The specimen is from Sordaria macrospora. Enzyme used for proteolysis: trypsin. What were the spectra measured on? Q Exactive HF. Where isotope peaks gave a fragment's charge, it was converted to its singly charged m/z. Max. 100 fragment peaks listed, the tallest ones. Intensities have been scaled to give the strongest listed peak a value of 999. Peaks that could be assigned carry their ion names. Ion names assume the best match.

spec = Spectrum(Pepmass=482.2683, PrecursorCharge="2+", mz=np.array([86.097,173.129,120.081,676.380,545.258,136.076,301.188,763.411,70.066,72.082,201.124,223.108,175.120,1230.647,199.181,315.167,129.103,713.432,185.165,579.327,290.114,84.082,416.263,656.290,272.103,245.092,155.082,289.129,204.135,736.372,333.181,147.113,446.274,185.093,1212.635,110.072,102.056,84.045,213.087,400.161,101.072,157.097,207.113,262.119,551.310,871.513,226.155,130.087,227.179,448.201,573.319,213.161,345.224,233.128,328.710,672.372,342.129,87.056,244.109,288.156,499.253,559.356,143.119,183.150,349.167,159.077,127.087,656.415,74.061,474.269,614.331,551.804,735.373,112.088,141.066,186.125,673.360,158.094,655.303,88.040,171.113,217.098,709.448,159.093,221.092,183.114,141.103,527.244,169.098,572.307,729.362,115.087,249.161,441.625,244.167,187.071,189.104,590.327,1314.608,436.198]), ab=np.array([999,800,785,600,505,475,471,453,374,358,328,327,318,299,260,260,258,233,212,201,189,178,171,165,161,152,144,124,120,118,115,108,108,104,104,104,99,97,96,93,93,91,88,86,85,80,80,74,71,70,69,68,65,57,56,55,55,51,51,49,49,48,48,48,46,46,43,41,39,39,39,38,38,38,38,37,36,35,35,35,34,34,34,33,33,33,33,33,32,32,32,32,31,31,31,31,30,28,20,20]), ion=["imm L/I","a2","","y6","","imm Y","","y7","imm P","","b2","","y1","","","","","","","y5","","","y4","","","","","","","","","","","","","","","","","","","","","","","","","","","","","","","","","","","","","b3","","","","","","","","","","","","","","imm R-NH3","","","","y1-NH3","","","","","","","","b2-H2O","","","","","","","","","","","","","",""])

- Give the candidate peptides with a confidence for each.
  SISPYGLAR
Probability: 98%

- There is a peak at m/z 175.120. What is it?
  The annotation at m/z 175.120 is y1, which stands for the last residue (R), charge 1+.

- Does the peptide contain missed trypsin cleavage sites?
  None present.